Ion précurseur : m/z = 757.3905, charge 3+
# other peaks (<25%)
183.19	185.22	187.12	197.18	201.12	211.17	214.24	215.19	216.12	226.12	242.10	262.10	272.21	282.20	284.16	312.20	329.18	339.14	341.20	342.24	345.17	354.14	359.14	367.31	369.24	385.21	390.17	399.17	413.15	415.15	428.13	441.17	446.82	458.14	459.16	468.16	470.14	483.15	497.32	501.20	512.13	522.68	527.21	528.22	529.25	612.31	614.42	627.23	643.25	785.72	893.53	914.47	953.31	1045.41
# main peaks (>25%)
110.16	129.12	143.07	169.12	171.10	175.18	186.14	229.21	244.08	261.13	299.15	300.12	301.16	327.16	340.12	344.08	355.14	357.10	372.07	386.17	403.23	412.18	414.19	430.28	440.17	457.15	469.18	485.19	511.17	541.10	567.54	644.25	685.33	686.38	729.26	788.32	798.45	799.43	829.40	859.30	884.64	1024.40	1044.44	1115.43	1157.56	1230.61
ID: AGDQIQSGVDAAIK(+57.02)AGNTLPMR, fair
Fragment annotation:
129.12 → b2
175.18 → y1
226.12 → b3-H2O
244.08 → b3
354.14 → b4-H2O
372.07 → b4
385.21 → y3-H2O
403.23 → y3
468.16 → b5-NH3
485.19 → b5
788.32 → y7
829.40 → y16 2+
859.30 → y8
893.53 → y17 2+
953.31 → b10-H2O
1044.44 → y9
1045.41 → y9 iso1
1157.56 → y10

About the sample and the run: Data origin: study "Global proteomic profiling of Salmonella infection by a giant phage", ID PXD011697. Sample: Salmonella phage SPN3US. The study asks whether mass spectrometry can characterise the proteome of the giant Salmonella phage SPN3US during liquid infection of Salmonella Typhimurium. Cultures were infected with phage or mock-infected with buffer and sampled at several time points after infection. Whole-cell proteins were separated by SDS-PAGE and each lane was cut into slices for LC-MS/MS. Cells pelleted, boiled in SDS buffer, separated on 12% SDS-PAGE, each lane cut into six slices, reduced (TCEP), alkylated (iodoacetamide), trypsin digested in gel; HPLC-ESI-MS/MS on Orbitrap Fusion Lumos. Sample conditions: material: cells; medium: M9CA medium with glucose. Cleaved with trypsin. Spectra were acquired on Orbitrap Fusion Lumos. Expect fragment mass errors of up to 0.5 m/z.